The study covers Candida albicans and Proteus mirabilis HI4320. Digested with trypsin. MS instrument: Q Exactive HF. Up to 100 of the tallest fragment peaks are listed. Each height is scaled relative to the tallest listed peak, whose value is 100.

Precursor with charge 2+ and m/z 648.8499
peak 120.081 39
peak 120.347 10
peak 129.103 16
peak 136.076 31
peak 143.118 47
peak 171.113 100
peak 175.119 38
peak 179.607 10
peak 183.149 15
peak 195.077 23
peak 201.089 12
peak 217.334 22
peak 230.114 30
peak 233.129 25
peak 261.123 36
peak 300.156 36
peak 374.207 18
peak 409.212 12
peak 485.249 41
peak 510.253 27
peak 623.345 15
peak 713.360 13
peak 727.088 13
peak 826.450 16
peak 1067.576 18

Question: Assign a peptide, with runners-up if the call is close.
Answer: TQQLILDFYR (0.90)

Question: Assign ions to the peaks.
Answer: 120.081 -> immonium F; 136.076 -> immonium Y; 175.119 -> y1; 230.114 -> b2; 485.249 -> y3; 713.360 -> y5; 826.450 -> y6; 1067.576 -> y8

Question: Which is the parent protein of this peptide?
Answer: LysR-family transcriptional regulator (PMI1400, B4EWN0, Proteus mirabilis), residues 107 to 116.

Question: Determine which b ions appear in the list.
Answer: b2.